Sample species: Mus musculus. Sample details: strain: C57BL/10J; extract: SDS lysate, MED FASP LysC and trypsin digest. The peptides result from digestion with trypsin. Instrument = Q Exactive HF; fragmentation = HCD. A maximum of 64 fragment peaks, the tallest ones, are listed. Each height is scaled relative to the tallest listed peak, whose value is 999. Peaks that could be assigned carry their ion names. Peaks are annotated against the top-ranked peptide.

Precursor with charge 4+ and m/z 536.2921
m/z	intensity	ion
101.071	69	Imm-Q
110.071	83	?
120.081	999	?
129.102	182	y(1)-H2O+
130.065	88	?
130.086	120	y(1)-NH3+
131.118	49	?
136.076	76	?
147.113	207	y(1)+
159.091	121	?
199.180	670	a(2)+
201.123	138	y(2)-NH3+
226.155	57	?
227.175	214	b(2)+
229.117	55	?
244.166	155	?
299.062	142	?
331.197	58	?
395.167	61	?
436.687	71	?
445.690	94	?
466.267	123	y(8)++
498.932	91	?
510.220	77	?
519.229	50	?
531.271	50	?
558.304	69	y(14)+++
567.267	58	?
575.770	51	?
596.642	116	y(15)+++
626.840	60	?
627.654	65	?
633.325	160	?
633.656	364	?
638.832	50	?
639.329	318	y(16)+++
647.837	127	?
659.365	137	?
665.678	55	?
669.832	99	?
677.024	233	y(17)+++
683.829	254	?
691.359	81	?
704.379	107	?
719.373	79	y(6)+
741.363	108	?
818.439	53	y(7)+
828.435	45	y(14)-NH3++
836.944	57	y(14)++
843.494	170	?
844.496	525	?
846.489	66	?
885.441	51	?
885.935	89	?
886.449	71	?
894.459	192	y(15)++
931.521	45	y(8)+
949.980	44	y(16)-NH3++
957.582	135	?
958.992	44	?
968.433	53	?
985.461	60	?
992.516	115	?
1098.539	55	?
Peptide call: ILQDIDRELDLVERESAK, probability 0.90
Modified residues: none; Error: +3.0 ppm; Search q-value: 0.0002; Species: Mus musculus; Observed mass: 2141.139 Da; Stretches of unproven order: I5-D10, E13-A17